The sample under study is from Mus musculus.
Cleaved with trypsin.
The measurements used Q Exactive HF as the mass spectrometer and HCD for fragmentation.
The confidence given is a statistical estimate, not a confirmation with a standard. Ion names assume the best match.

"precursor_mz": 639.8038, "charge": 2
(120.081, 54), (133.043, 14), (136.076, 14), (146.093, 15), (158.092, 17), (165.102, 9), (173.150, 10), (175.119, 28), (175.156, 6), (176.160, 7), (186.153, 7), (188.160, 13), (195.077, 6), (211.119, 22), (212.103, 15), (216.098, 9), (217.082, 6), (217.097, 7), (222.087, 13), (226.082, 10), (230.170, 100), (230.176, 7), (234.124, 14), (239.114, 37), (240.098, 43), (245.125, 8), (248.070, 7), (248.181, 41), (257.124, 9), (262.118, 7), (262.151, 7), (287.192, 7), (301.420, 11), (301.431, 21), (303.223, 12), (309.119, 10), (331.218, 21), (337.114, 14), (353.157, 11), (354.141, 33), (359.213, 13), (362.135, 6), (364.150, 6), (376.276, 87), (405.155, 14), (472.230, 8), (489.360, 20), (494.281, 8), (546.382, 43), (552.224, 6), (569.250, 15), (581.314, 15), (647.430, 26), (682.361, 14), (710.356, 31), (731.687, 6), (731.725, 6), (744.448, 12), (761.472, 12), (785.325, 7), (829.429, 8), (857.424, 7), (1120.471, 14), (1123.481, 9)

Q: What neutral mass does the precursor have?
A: By the relation M = (m/z − 1.00728) × 2, M is 1277.593 Da.

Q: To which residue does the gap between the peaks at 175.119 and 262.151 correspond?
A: The residue matching the gap of 87.032 is serine (S), residue mass 87.032.

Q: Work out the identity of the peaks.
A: 175.119 y(1)+ +R, 262.151 y(2)+ +S, 569.250 y(4)+ +FC[Carbamidomethyl], 785.325 y(6)+ +SE, 331.218 b(1)+ +[TMT6plex]-T, 494.281 b(2)+ +Y, 581.314 b(3)+ +S, 710.356 b(4)+ +E, 857.424 b(5)+ +F, 158.092 y(1)-NH3+, 245.125 y(2)-NH3+, 405.155 y(3)-NH3+, 552.224 y(4)-NH3+, 303.223 a(1)+, 682.361 a(4)+, 829.429 a(5)+, 364.150 int. SEF, 120.081 imm(F), 133.043 imm(C(cam)), 136.076 imm(Y), 230.170 whole tag

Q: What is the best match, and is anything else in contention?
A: {"[TMT6plex]-TYSEFC[Carbamidomethyl]SR": 0.99}

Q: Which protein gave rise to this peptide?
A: Rho guanine nucleotide exchange factor 2 (Arhgef2, Q60875), residues 338 to 345.

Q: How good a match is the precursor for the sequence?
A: The calculated m/z equals 639.8029; accordingly, the error equals +1.3 ppm.

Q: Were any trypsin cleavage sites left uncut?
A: None were missed.